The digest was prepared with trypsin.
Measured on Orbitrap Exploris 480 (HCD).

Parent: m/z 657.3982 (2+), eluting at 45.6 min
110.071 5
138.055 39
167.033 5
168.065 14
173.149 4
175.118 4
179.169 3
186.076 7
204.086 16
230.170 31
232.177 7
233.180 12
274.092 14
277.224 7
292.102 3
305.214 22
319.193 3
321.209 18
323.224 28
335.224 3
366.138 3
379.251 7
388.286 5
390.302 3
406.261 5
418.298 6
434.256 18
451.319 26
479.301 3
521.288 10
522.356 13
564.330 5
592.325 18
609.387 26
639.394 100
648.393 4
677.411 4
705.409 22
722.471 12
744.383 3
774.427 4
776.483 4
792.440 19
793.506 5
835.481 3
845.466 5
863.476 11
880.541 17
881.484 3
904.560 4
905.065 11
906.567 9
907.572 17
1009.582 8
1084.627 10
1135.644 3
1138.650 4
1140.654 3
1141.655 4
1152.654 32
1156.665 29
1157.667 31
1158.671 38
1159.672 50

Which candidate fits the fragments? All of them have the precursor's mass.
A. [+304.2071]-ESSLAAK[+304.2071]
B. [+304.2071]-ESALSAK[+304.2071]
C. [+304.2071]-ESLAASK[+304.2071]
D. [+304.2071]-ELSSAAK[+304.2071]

B: [+304.2071]-ESALSAK[+304.2071]. Matched b and y fragment ions: 8 for A, 12 for B, 8 for C and 6 for D.

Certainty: high, 99%
Annotated peaks:
  305.214 tag ion
  406.261 a1
  434.256 b1
  451.319 y1
  521.288 b2
  522.356 y2
  564.330 a3
  592.325 b3
  609.387 y3
  648.393 precursor-H2O++
  677.411 a4
  705.409 b4
  722.471 y4
  774.427 b5-H2O
  776.483 y5-NH3
  792.440 b5
  793.506 y5
  835.481 a6
  845.466 b6-H2O
  863.476 b6
  880.541 y6